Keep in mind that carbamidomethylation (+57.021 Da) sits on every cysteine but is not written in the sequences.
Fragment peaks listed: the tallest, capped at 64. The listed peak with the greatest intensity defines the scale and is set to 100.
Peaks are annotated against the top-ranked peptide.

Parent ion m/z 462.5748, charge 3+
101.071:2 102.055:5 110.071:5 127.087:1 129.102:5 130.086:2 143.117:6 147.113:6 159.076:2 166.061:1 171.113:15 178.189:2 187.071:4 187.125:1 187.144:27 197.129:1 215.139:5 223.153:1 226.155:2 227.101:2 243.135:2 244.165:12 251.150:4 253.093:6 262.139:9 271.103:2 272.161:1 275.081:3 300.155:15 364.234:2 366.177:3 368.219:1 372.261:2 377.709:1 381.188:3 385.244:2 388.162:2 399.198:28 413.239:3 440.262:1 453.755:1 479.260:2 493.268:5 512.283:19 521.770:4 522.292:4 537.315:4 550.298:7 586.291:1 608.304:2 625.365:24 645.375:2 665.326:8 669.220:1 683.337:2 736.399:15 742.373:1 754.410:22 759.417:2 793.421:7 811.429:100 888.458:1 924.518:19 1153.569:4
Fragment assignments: 102.055 is Imm-E, 129.102 is y1-H2O+, 130.086 is y1-NH3+, 147.113 is y1+, 187.144 is a2+, 197.129 is b2-H2O+, 215.139 is b2+, 226.155 is y2-H2O+, 244.165 is y2+, 372.261 is y3+, 521.770 is y9++, 586.291 is y10++, 645.375 is y5+, 759.417 is y6+, 888.458 is y7+, 1153.569 is y10-H2O+
Peptide call: TLEGPENCLKPK
How sure: 0.99
Modified residues: only the fixed ones; Chemical formula: C59H100N16O20S; Error: +0.4 ppm; Share of listed intensity explained: 18%; Bond coverage: 8 of 11; Measured neutral mass: 1384.703 Da; Order not fixed by the main ion series: T1-L2, G4-P5, C8-L9

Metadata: Enzymatic digestion was performed using trypsin. The mass spectrometer was Orbitrap Fusion Lumos.